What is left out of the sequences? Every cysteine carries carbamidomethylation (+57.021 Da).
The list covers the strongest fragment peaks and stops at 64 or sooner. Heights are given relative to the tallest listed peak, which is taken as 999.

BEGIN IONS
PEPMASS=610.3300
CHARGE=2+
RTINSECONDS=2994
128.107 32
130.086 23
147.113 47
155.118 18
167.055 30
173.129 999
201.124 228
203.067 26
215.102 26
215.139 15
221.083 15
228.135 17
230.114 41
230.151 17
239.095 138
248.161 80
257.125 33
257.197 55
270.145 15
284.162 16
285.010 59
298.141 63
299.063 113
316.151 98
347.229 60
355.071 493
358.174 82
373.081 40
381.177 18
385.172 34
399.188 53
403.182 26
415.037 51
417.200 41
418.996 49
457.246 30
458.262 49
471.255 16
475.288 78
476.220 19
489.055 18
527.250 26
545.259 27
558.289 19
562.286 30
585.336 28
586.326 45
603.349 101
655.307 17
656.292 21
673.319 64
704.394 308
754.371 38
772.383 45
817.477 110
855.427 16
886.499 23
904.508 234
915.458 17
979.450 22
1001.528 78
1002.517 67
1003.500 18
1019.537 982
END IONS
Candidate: TVDSLTQQVTK, secure, 99%
Modified residues: none | Chemical formula: C51H90N14O20 | Calculated mass: 1218.6456 Da | Mass error: -0.1 ppm | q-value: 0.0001 | Protein: Cytochrome P450 (g.37490, A0A1B6F314) | Position in protein: 156-166 | Residues the ladder does not order: T1-V2
Matched peaks:
y1-NH3 130.086
y1 147.113
a2 173.129
b2 201.124
DS internal 203.067
VD internal 215.102
LT internal 215.139
QV internal 228.135
TQ internal 230.114
y2-H2O 230.151
y2 248.161
QQ internal 257.125
b3-H2O 298.141
b3 316.151
y3 347.229
TQQ internal 358.174
b4-H2O 385.172
b4 403.182
DSLT internal 417.200
y4-NH3 458.262
LTQQ internal 471.255
y4 475.288
y5-H2O 585.336
y5-NH3 586.326
y5 603.349
y6 704.394
y7 817.477
b8-H2O 855.427
y8-H2O 886.499
y8 904.508
y9-H2O 1001.528
y9-NH3 1002.517
y9 1019.537

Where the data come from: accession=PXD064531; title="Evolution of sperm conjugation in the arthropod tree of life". Experimental condition: organism: Cuerna striata; material: spermatostyles (pooled from several males); extract: SDS-PAGE gel slice, in-gel tryptic digest; fraction: gel slice 3. The peptides result from digestion with trypsin. Mass spectrometer used: Orbitrap Fusion Lumos.